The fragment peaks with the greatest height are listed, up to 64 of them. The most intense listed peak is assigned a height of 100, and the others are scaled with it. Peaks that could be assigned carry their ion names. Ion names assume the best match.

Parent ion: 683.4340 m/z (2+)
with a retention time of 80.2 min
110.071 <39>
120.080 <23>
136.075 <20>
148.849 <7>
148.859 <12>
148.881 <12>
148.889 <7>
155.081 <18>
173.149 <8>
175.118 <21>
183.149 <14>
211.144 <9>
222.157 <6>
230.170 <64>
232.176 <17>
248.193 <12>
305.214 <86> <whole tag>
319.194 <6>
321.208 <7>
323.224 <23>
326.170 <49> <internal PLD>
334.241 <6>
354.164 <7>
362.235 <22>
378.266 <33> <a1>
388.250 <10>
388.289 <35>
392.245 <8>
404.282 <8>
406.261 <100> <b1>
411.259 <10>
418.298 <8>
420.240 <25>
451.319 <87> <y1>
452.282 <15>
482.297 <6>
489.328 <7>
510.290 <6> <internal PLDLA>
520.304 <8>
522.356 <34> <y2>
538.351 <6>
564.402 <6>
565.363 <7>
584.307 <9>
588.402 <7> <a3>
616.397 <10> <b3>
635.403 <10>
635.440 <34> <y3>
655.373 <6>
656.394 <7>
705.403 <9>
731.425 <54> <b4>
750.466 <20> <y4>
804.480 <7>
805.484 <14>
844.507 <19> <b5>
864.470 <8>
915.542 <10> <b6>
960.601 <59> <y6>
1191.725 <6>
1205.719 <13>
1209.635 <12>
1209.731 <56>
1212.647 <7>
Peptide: (tmtpro)-TPLDLAK(tmtpro) (confidence 85%) / (tmtpro)-TPLDIAK(tmtpro) (confidence 10%)
Mass alone cannot separate the I and L versions.
Formula: C50[13C]14H110N10[15N]4O17
Error: +0.7 ppm
Intensity explained: 47%
Order taken from the database: P2-L3

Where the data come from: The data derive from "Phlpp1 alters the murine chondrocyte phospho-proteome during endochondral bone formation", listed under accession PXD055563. The specimen is from Mus musculus. Recorded for this sample: material: chondrocytes; extract: total protein (unenriched); fraction: 12. Proteins were cut into peptides with trypsin. Instrument used: Orbitrap Fusion Lumos.